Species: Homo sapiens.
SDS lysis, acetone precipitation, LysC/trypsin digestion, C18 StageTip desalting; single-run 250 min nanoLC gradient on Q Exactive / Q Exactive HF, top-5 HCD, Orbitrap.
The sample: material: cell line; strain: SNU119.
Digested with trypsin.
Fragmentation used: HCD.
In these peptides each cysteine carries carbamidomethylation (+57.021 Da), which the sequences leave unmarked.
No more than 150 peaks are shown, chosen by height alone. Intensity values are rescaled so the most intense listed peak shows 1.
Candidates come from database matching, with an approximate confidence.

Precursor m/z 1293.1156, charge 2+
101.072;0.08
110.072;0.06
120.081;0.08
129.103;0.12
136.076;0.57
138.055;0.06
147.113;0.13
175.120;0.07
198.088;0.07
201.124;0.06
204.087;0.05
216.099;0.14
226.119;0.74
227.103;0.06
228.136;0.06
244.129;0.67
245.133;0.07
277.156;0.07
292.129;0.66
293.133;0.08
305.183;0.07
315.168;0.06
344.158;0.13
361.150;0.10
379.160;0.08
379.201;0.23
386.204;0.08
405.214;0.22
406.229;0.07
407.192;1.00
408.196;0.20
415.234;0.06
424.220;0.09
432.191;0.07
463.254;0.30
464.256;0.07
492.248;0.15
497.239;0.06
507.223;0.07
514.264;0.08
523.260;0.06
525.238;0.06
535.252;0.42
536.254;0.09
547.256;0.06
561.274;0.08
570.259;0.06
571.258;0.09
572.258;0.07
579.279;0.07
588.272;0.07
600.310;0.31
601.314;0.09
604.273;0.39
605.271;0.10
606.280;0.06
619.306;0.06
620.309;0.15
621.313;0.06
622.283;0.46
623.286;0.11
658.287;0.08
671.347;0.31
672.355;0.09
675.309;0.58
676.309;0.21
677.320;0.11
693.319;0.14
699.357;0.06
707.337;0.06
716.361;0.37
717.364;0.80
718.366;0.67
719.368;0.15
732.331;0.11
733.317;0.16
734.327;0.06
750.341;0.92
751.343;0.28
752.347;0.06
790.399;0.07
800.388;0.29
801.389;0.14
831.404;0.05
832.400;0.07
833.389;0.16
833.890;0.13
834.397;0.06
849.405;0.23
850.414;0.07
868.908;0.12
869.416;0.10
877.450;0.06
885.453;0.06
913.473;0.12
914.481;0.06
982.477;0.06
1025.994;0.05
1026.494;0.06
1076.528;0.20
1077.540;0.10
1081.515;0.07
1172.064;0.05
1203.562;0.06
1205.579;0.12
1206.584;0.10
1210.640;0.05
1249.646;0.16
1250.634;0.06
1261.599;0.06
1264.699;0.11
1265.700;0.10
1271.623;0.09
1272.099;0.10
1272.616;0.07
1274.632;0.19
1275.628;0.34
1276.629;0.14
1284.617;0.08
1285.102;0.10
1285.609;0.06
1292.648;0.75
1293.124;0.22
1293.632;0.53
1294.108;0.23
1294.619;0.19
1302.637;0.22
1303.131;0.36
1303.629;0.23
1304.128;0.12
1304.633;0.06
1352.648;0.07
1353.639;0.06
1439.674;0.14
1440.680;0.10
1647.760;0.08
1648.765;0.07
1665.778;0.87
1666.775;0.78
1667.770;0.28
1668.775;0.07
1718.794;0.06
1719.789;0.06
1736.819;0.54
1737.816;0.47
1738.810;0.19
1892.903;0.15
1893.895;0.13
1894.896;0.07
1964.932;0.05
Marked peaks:
- 147.113: y1 +K
- 305.183: y3 +GT
- 406.229: y4 +T
- 463.254: y5 +G
- 600.310: y6 +H
- 671.347: y7 +A
- 800.388: y8 +E
- 913.473: y9 +I
- 1076.528: y10 +Y
- 1205.579: y11 +E
- 1352.648: y12 +F
- 1439.674: y13 +S
- 1665.778: y15 +PE
- 833.389: y15++
- 1736.819: y16 +A
- 868.908: y16++
- 1892.903: y18 +GV
- 982.477: y19++ +A
- 1025.994: y20++ +S
- 244.129: b2 +[Carbamyl]-SL
- 407.192: b3 +Y
- 535.252: b4 +Q
- 622.283: b5 +S
- 693.319: b6 +A
- 750.341: b7 +G
- 849.405: b8 +V
- 129.103: y1-H2O
- 1647.760: y15-H2O
- 1718.794: y16-H2O
- 226.119: b2-H2O
- 604.273: b5-H2O
- 675.309: b6-H2O
- 732.331: b7-H2O
- 733.317: b7-NH3
- 831.404: b8-H2O
- 379.201: a3
- 198.088: int. QS-H2O
- 216.099: int. QS
- 227.103: int. PE
- 228.136: int. AGV
- 277.156: int. LY
- 292.129: int. YQ
- 315.168: int. SAGV
- 344.158: int. QSAG
- 361.150: int. YQS-H2O
- 379.160: int. YQS
- 405.214: int. LYQ
- 492.248: int. LYQS
- 101.072: immonium Q
- 110.072: immonium H
- 120.081: immonium F
- 136.076: immonium Y
- 245.133: b2 M+1
- 293.133: int. YQ M+1
- 408.196: b3 M+1
- 464.256: y5 M+1
- 536.254: b4 M+1
- 601.314: y6 M+1
- 605.271: b5-H2O M+1
- 623.286: b5 M+1
- 672.355: y7 M+1
- 676.309: b6-H2O M+1
- 734.327: b7-NH3 M+1
- 751.343: b7 M+1
- 752.347: b7 M+2
- 801.389: y8 M+1
- 833.890: y15++ M+1
- 834.397: y15++ M+2
- 850.414: b8 M+1
- 869.416: y16++ M+1
- 914.481: y9 M+1
- 1026.494: y20++ M+1
- 1077.540: y10 M+1
- 1206.584: y11 M+1
- 1440.680: y13 M+1
- 1648.765: y15-H2O M+1
- 1666.775: y15 M+1
- 1667.770: y15 M+2
- 1668.775: y15 M+3
- 1719.789: y16-H2O M+1
- 1737.816: y16 M+1
- 1738.810: y16 M+2
- 1893.895: y18 M+1
- 1894.896: y18 M+2
ID: [Carbamyl]-SLYQSAGVAPESFEYIEAHGTGTK
Match confidence: near certain
Next best: nothing close
Modified residues: carbamylation on the N-terminus
Molecular formula: C114H169N29O40
Theoretical neutral mass: 2584.2082 Da
Error: +3.3 ppm
Explained intensity: 66%
Bond coverage: 20 of 23
Source protein: Fatty acid synthase (FASN, P49327)
Location: 275-298